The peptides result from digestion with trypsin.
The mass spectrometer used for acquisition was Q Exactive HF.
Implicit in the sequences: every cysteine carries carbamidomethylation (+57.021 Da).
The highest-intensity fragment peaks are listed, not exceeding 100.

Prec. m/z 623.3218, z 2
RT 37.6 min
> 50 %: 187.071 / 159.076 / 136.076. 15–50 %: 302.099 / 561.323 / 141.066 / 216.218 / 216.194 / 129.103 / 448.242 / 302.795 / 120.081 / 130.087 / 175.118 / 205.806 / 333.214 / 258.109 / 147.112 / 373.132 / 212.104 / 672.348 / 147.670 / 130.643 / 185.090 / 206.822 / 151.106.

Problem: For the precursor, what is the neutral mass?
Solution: 1244.629 Da = 2 × (m/z − 1.00728).

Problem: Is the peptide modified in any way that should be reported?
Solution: No, none.

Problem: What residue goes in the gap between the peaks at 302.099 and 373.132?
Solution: Observed 71.033, residue mass 71.037, matched to alanine (A).

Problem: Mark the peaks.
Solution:
m/z 147.11: y1
m/z 333.21: y3
m/z 448.24: y4
m/z 561.32: y5
m/z 187.07: b2
m/z 302.10: b3
m/z 373.13: b4
m/z 129.10: y1-H2O
m/z 130.09: y1-NH3
m/z 672.35: y6-NH3
m/z 159.08: a2
m/z 258.11: int(DAA)

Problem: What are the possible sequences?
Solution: GEDAALQIDSVK, confident

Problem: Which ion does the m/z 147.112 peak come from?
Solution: Peak m/z 147.112 -> y1: the last residue (K), charge 1+.

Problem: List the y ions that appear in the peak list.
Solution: y1, y3, y4 and y5.

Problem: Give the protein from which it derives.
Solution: Rhodanese domain-containing protein (PROFUN_12276, A0A2P6N7R2, Planoprotostelium fungivorum), residues 831 to 842.

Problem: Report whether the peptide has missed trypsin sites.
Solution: There are none.